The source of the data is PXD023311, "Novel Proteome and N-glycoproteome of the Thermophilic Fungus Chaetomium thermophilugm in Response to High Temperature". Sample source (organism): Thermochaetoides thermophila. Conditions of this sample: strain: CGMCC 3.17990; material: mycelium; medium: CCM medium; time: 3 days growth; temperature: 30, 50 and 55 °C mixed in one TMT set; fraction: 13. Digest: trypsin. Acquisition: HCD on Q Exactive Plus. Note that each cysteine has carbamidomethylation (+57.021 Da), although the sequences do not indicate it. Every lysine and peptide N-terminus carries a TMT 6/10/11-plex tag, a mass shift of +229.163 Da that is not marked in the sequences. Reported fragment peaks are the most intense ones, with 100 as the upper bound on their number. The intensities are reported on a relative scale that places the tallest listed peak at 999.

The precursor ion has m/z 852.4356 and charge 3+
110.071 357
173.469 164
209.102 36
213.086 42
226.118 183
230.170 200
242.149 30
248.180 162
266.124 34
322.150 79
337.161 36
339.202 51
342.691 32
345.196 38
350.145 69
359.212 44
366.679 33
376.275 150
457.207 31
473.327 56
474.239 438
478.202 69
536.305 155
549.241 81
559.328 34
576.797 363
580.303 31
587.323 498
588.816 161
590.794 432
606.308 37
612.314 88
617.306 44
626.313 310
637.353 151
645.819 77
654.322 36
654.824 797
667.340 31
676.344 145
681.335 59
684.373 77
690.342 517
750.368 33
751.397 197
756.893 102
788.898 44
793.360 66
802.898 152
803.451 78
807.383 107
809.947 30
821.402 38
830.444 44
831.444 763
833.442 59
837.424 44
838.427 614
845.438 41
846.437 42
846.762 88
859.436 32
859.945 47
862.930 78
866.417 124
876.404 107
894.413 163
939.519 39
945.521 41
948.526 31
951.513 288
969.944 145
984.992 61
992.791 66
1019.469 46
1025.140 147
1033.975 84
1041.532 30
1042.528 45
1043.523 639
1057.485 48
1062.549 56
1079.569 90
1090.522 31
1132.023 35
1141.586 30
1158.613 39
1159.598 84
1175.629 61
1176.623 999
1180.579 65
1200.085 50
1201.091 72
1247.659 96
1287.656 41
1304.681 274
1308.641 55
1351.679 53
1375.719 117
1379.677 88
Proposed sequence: EDIPFPDHAGAPQISNTCK
ID confidence: very strong
Theoretical neutral mass: 2554.2892 Da | Share of listed intensity explained: 77% | Bond coverage: 17 of 18 | Taxon: Chaetomium thermophilum | Neutral mass: 2554.285 Da | Order not shown by the fragments: P6-D7
Fragment assignments:
ion	m/z
imm. H	110.071
internal HA	209.102
internal PD	213.086
internal PQ	226.118
whole tag	230.170
internal QI	242.149
internal HAG	266.124
internal HAGA	337.161
internal PQI	339.202
internal PDH	350.145
b1	359.212
y1	376.275
internal PFPD	457.207
b2	474.239
internal PDHAG	478.202
y2	536.305
internal PDHAGA	549.241
a3	559.328
y8-NH3^2+	580.303
b3	587.323
y8^2+	588.816
b8^2+	590.794
b9-H2O^2+	617.306
b9^2+	626.313
y3	637.353
b10-H2O^2+	645.819
b10^2+	654.824
b11-H2O^2+	681.335
b4	684.373
b11^2+	690.342
y4	751.397
y12^2+	756.893
b13^2+	802.898
a5	803.451
y5-NH3	821.402
b5	831.444
y5	838.427
precursor-H2O^3+	846.437
precursor-NH3^3+	846.762
b14^2+	859.436
b14^2+ M+1	859.945
y14^2+	862.930
y6	951.513
y16^2+	984.992
y17^2+	1041.532
b7	1043.523
y7-NH3	1062.549
y7	1079.569
b18^2+	1090.522
y8-H2O	1158.613
y8-NH3	1159.598
y8	1176.623
b8	1180.579
y9	1247.659
y10-NH3	1287.656
y10	1304.681
b10	1308.641
a11	1351.679
y11	1375.719
b11	1379.677